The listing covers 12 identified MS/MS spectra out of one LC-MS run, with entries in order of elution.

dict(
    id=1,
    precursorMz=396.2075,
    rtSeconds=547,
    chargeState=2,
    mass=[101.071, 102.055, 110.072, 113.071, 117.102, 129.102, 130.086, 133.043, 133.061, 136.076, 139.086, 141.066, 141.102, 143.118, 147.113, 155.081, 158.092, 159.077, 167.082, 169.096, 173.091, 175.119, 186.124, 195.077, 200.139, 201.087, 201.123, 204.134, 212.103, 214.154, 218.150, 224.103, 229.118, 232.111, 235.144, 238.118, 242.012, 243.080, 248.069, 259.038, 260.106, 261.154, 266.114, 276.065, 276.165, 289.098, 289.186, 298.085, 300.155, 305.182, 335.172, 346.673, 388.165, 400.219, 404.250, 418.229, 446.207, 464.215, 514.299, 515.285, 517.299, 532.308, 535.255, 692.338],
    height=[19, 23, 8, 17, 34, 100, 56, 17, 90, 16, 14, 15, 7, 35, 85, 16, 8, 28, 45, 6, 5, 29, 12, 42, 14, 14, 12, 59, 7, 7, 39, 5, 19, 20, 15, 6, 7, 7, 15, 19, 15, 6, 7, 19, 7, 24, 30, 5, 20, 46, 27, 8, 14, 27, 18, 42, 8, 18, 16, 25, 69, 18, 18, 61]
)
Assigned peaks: y1 +K (147.113), y2 +G (204.134), y3 +T (305.182), y4 +V (404.250), y5 +Q (532.308), y6 +C[Carbamidomethyl] (692.338), y6++ (346.673), b2 +VC[Carbamidomethyl] (260.106), b3 +Q (388.165), y1-H2O (129.102), y1-NH3 (130.086), y2-H2O (186.124), y5-H2O (514.299), y5-NH3 (515.285), a2 (232.111), immonium Q (101.071), immonium C(cam) (133.043)
What it could be:
1. VC[Carbamidomethyl]QVTGK - 99%
Theoretical neutral mass: 790.4007 Da; Cleavages seen: 6 of 6

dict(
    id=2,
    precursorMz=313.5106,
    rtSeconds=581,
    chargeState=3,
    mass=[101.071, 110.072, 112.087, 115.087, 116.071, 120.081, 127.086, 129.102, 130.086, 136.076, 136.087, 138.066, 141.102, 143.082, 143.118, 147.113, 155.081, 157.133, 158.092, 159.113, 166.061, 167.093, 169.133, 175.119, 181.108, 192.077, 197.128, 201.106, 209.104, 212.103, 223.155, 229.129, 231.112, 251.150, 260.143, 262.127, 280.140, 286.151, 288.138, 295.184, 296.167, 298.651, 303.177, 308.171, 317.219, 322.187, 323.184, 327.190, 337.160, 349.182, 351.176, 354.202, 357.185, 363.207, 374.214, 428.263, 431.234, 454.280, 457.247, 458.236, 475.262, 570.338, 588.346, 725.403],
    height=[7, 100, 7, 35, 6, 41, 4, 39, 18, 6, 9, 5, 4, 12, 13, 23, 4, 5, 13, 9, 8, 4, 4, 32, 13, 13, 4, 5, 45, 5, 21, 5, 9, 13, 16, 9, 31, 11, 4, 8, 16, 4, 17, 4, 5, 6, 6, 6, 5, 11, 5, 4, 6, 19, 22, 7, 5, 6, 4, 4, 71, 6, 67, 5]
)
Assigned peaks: y1 +R (175.119), y3 +GA (303.177), y4 +A (374.214), y5 +T (475.262), y6 +I (588.346), y7 +H (725.403), y7++ (363.207), b2 +AA (143.082), b4 +AH (351.176), y1-NH3 (158.092), y2-NH3 (229.129), y3-NH3 (286.151), y4-NH3 (357.185), y5-H2O (457.247), y5-NH3 (458.236), y6-H2O (570.338), y7-H2O++ (354.202), a2 (115.087), a4 (323.184), AH-CO internal (181.108), AH internal (209.104), HI-CO internal (223.155), HI internal (251.150), AAH internal (280.140), AHI internal (322.187), immonium H (110.072), immonium R-NH3 (112.087)
What it could be:
1. AAAHITAGAR - 99%
Theoretical neutral mass: 937.5094 Da; Cleavages seen: 7 of 9

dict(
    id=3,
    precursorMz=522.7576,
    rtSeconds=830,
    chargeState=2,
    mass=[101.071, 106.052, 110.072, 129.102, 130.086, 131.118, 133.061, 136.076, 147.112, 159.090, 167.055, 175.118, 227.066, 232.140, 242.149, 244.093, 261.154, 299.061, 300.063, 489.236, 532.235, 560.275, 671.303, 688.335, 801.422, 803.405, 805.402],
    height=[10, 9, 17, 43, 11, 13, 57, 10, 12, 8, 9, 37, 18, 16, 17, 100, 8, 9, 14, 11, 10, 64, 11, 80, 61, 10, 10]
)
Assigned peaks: y1 +R (175.118), y2 +G (232.140), y4 +QE (489.236), y5 +A (560.275), y6 +Q (688.335), y7 +L (801.422), b2 +DQ (244.093), y6-NH3 (671.303), b2-NH3 (227.066), QL internal (242.149), immonium Q (101.071)
What it could be:
1. DQLQAQEGR - 99%
Theoretical neutral mass: 1043.4996 Da; Cleavages seen: 6 of 8

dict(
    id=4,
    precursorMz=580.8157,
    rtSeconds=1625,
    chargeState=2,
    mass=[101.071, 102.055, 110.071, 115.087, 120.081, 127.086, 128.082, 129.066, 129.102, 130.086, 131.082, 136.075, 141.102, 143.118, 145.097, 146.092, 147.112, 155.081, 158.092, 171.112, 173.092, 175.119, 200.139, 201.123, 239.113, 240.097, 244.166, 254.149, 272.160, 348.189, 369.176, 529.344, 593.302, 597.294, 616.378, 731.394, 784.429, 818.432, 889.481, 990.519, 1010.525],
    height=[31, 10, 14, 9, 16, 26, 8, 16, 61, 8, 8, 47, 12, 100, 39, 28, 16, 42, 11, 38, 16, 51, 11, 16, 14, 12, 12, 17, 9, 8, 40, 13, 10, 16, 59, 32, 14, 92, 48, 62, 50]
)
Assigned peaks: y1 +R (175.119), y5 (529.344), y6 +S (616.378), y8 +SD (818.432), y10 +TA (990.519), b2 +AV (171.112), b3 +T (272.160), y1-NH3 (158.092), b3-H2O (254.149), a2 (143.118), a3 (244.166), TA-CO internal (145.097), TA-H2O internal (155.081), TA internal (173.092), VT internal (201.123)
What it could be:
1. AVTASDSAAIVR - 99%
Theoretical neutral mass: 1159.6197 Da; Cleavages seen: 6 of 11

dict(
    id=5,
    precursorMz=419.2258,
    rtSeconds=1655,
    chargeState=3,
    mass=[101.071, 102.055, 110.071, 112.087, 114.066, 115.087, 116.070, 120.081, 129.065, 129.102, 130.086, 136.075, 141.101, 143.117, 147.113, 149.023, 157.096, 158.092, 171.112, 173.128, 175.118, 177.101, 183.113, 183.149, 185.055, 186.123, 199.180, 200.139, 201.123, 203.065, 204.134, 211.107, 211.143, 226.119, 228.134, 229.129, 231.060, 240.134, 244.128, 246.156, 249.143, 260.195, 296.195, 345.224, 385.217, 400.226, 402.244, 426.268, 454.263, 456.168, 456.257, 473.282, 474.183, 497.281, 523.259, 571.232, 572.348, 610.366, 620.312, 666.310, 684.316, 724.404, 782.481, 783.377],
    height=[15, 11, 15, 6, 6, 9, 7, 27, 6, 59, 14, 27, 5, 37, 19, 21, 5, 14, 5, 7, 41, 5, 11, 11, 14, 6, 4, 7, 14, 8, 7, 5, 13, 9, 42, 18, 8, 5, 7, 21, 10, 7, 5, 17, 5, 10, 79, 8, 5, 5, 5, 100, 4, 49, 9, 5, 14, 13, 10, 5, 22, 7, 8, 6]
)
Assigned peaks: y1 +R (175.118), y2 +A (246.156), y3 +V (345.224), y4 +G (402.244), y5 +A (473.282), y6 +V (572.348), y8 +PL (782.481), b2 +DD (231.060), b4 +DK (474.183), b5 +P (571.232), b6 +L (684.316), b7 +V (783.377), y1-NH3 (158.092), y2-NH3 (229.129), y4-NH3 (385.217), y5-NH3 (456.257), b4-H2O (456.168), b6-H2O (666.310), a2 (203.065), VAG internal (228.134), DKPL internal (454.263), immonium R-NH3 (112.087)
What it could be:
1. DDDKPLVAGVAR - 99%
Theoretical neutral mass: 1254.6568 Da; Cleavages seen: 9 of 11

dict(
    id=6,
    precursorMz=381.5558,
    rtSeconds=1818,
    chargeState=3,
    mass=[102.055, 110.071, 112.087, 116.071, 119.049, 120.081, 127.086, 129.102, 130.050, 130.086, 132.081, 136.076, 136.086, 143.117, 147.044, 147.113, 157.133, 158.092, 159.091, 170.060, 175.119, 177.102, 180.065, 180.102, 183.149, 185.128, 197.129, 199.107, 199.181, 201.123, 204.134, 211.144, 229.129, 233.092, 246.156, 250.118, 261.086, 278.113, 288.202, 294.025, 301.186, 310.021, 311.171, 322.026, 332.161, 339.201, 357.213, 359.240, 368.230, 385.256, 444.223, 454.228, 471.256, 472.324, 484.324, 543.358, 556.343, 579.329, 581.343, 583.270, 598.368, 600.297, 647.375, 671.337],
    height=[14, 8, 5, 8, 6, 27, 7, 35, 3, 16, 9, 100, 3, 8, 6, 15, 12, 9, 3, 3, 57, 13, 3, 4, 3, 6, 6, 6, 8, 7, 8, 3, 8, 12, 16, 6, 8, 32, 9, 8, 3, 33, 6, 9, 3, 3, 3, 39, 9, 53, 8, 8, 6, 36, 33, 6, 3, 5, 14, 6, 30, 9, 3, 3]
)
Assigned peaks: y1 +R (175.119), y2 +A (246.156), y3 +L (359.240), y4 +L (472.324), y5 +A (543.358), b3 +KLD (357.213), b4 +N (471.256), b5 +E (600.297), b6 +A (671.337), y1-NH3 (158.092), y2-NH3 (229.129), b3-H2O (339.201), b4-NH3 (454.228), b5-NH3 (583.270), immonium E (102.055), immonium R-NH3 (112.087)
What it could be:
1. KLDNEALLAR - 99%
Theoretical neutral mass: 1141.6455 Da; Cleavages seen: 7 of 9

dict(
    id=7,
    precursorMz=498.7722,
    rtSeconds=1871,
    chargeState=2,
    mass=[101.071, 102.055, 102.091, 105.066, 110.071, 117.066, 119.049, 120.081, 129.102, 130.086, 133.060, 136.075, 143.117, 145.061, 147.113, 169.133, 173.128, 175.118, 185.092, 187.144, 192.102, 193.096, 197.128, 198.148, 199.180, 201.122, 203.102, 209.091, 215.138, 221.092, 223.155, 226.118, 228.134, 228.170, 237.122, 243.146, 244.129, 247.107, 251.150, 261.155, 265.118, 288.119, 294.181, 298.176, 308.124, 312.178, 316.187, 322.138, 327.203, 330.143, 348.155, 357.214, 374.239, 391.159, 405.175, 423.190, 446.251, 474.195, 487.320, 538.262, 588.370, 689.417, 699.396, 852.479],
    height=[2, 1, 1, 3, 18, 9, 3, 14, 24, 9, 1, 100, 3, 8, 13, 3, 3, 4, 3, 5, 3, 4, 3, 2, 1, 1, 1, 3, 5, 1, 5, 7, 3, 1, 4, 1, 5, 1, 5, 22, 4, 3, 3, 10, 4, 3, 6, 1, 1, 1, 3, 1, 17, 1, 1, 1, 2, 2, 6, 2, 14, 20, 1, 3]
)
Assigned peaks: y1 +K (147.113), y2 +N (261.155), y3 +I (374.239), y4 +I (487.320), y5 +T (588.370), y6 +T (689.417), y7 +Y (852.479), b2 +SG (145.061), b3 +Y (308.124), y1-H2O (129.102), y1-NH3 (130.086), y2-H2O (243.146), y2-NH3 (244.129), y3-NH3 (357.214), y8-H2O++ (446.251), b4-H2O (391.159), a2 (117.066), TT-H2O internal (185.092), TI-CO internal (187.144), GY-CO internal (193.096), TI-H2O internal (197.128), TT internal (203.102), TI internal (215.138), GY internal (221.092), IN internal (228.134), YT-CO internal (237.122), YT-H2O internal (247.107), YT internal (265.118), TTI-H2O internal (298.176), TTI internal (316.187), GYT internal (322.138), GYTT internal (423.190), immonium Y (136.075)
What it could be:
1. SGYTTIINK - 99%
Theoretical neutral mass: 995.5288 Da; Cleavages seen: 7 of 8

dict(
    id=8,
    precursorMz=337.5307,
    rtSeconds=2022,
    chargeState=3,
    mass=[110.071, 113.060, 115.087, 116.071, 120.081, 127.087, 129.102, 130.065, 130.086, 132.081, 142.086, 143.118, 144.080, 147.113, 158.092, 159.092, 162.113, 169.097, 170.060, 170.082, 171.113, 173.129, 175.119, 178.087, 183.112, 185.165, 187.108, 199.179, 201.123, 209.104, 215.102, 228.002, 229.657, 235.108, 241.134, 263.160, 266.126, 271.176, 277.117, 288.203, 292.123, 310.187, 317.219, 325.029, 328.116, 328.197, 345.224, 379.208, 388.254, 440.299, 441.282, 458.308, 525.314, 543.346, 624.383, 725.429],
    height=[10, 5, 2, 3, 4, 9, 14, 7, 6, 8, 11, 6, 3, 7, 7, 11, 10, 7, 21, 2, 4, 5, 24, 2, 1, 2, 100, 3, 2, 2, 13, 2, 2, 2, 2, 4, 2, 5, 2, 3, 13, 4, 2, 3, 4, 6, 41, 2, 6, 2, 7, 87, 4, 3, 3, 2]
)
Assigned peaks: y1 +K (147.113), y3 +GL (317.219), y4 +A (388.254), y5 +H (525.314), y5++ (263.160), y6 +V (624.383), y7 +T (725.429), y1-H2O (129.102), y1-NH3 (130.086), immonium H (110.071), immonium W (159.092)
What it could be:
1. WVTVHAGLK - 90%
Theoretical neutral mass: 1009.5709 Da; Cleavages seen: 6 of 8

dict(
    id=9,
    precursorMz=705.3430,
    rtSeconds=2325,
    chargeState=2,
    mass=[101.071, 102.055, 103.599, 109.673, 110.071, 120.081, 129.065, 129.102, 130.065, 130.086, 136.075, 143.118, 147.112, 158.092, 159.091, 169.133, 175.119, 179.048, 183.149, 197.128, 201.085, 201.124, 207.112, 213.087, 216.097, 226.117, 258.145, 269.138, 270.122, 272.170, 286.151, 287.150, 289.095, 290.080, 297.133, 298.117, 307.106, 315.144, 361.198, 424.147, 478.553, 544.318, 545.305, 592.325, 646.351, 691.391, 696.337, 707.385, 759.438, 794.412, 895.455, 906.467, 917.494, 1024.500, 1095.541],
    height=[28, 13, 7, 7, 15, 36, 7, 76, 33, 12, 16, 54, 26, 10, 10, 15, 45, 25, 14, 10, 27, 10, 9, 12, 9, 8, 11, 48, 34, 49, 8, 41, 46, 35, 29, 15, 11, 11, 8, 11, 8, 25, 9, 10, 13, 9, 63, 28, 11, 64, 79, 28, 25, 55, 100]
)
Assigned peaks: y1 +R (175.119), y4 +QIQ (544.318), y5 +Y (707.385), y6 +S (794.412), y7 +T (895.455), y8 +E (1024.500), y9 +A (1095.541), b2 +QW (315.144), y1-NH3 (158.092), y2-NH3 (286.151), b2-H2O (297.133), b2-NH3 (298.117), a1 (101.071), a2 (287.150), prec-H2O++ (696.337), AE internal (201.085), immonium E (102.055), immonium Y (136.075), immonium W (159.091)
What it could be:
1. QWAETSYQIQR - 99%
Theoretical neutral mass: 1408.6735 Da; Cleavages seen: 7 of 10

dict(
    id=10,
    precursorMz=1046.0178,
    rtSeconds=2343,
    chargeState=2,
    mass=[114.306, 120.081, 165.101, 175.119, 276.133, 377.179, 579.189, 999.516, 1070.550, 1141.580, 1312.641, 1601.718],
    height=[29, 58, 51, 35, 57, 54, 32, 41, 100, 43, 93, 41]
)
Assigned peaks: y1 +R (175.119), y9 (999.516), y10 +A (1070.550), y11 +A (1141.580), y13 +GN (1312.641), y16 +SSD (1601.718), b2 +FQ (276.133), b3 +T (377.179), immonium F (120.081)
What it could be:
1. FQTLSSDGNAATDVSHATIR - 90%
Theoretical neutral mass: 2090.0029 Da; Cleavages seen: 8 of 19

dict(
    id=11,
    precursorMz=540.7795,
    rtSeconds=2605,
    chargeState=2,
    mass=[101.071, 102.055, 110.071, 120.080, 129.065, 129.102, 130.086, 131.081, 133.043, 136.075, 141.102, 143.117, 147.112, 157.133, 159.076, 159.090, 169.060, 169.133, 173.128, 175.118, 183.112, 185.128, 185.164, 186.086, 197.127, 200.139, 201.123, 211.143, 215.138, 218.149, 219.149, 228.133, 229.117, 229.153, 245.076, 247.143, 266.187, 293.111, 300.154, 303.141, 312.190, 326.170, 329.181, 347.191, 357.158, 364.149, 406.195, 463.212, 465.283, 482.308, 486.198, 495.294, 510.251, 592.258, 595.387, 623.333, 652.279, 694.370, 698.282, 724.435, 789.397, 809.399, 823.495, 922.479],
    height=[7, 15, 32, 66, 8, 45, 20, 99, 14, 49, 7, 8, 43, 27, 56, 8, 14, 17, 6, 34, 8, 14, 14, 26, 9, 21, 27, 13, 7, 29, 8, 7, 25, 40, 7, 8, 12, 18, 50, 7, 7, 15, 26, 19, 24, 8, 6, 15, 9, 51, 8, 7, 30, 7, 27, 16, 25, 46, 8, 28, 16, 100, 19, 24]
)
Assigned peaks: y1 +K (147.112), y2 +A (218.149), y3 +E (347.191), y4 +Y (510.251), y5 +L (623.333), y6 +A (694.370), y7 +D (809.399), y8 +I (922.479), b2 +SA (159.076), y1-H2O (129.102), y1-NH3 (130.086), y2-H2O (200.139), y2-NH3 (201.123), y3-H2O (329.181), a2 (131.081), AID internal (300.154), YEA internal (364.149), LYE internal (406.195), immonium E (102.055), immonium Y (136.075)
What it could be:
1. SAIDALYEAK - 99%
Theoretical neutral mass: 1079.5499 Da; Cleavages seen: 8 of 9

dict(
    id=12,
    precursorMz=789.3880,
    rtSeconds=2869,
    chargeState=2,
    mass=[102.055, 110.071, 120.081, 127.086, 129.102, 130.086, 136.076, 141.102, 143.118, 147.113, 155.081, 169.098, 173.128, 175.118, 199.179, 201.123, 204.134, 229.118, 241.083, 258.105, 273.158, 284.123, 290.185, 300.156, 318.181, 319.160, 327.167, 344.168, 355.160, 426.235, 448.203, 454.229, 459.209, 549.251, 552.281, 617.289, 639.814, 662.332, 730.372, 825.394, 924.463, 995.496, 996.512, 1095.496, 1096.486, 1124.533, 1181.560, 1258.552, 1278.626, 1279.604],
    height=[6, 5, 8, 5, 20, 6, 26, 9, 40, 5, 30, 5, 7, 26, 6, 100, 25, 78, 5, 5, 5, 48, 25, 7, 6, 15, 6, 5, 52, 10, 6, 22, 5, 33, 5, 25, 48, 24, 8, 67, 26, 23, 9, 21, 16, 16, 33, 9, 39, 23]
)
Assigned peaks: y1 +K (147.113), y2 +G (204.134), y3 +D (319.160), y4 +E (448.203), y5 +T (549.251), y6 +I (662.332), y7 +Y (825.394), y8 +V (924.463), y9 +A (995.496), y10 +E (1124.533), y11 +G (1181.560), y12 +P (1278.626), y12++ (639.814), b2 +DL (229.118), b3 +A (300.156), b5 +PG (454.229), y1-H2O (129.102), y1-NH3 (130.086), a2 (201.123), a5 (426.235), PG-CO internal (127.086), AP-CO internal (141.102), PG internal (155.081), AP internal (169.098), GEA internal (258.105), PGE internal (284.123), APGE internal (355.160), ITED internal (459.209), PGEAVY internal (617.289), immonium E (102.055), immonium Y (136.076)
What it could be:
1. DLAPGEAVYITEDGK - 99%
Theoretical neutral mass: 1576.7621 Da; Cleavages seen: 13 of 14

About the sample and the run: The protease used was trypsin. Fragmentation was carried out by HCD, with Q Exactive as the instrument.